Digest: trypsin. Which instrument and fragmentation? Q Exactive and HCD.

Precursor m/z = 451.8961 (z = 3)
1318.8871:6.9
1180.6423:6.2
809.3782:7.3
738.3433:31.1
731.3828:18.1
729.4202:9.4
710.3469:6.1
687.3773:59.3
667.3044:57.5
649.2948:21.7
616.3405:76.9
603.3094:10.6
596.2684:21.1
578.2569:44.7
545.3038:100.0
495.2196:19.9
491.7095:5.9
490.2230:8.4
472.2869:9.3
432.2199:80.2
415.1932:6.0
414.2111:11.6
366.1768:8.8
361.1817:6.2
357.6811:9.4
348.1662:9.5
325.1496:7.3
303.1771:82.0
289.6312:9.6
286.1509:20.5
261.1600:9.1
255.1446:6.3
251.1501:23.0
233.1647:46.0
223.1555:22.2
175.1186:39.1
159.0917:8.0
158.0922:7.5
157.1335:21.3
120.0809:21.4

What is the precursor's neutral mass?
Applying (m/z − 1.00728) × 3 yields 1352.666 Da.

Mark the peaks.
y(1)-NH3	158.09
y(1)	175.12
a(2)	223.16
b(2)	251.15
y(2)-NH3	286.15
b(5)-H2O^2	289.63
y(2)	303.18
b(6)-H2O^2	325.15
b(3)-H2O	348.17
b(3)	366.18
y(3)-H2O	414.21
y(3)-NH3	415.19
y(3)	432.22
b(4)	495.22
y(4)	545.30
b(5)-H2O	578.26
b(5)	596.27
y(5)	616.34
b(6)-H2O	649.29
b(6)	667.30
y(6)	687.38
a(7)	710.35
b(7)	738.34
b(8)	809.38

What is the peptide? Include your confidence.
{"HIDETAAALEQR": 0.99}

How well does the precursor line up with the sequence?
From the calculated m/z, 451.8968, an error of -1.5 ppm follows.

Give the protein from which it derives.
DNA-directed RNA polymerase subunit omega (rpoZ, A0A2K8UE39), residues 69 to 80.

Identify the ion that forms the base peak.
Identity of m/z 545.3038: y(4) - the last 4 residues (LEQR), charge 1+.